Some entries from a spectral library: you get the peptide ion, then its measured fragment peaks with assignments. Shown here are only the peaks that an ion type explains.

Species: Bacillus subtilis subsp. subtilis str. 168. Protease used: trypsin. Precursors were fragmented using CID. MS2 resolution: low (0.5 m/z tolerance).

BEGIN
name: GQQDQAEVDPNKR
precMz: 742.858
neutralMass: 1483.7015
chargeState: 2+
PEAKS
429.29   50 b4,
496.39   52 y4-18,
514.36   999 y4,
515.41   258 y4 M+1,
520.09   89 y9-18^2,
528.93   102 y9^2,
540.32   46 b5-17,
557.37   32 b5,
610.33   31 b6-18,
611.29   44 b6-17,
628.43   46 b6,
629.39   246 y5,
630.42   55 y5 M+1,
650.57   91 y11^2,
728.54   198 y6,
729.53   71 y6 M+1,
734.17   86 precursor-18^2,
856.44   97 b8,
857.53   207 y7,
858.64   51 y7 M+1,
928.57   165 y8,
929.53   66 y8 M+1,
953.40   38 b9-18,
954.49   56 b9-17,
971.49   204 b9,
972.51   43 b9 M+1,
1039.63   50 y9-17,
1056.64   106 y9,
1057.71   52 y9 M+1,
1171.67   90 y10,
1172.69   41 y10 M+1
END
Estimated probability: 0.99

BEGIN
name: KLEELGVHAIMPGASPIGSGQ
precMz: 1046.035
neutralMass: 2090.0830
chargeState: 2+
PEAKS
558.32   187 y6,
559.43   52 y6 M+1,
613.61   32 b5,
645.47   84 y7,
646.36   42 y7 M+1,
752.59   38 b7-17,
769.58   85 b7,
870.52   999 y10,
871.52   359 y10 M+1,
901.33   80 b18^2,
906.64   115 b8,
907.76   44 b8 M+1,
944.83   169 b19^2,
973.34   229 b20^2 or y20-18^2,
977.71   106 b9,
978.80   52 b9 M+1,
983.54   40 y11-18,
1001.71   368 y11,
1002.62   155 y11 M+1,
1090.73   387 b10,
1091.69   215 b10 M+1,
1203.85   38 b11-18,
1221.81   952 b11,
1222.79   584 b11 M+1,
1318.77   45 b12,
1322.75   106 y14,
1323.88   70 y14 M+1,
1446.98   118 b14,
1447.92   115 b14 M+1,
1478.95   39 y16,
1479.97   36 y16 M+1,
1516.06   54 b15-18,
1534.01   163 b15,
1535.01   137 b15 M+1,
1744.17   53 b17
END
Estimated probability: 0.90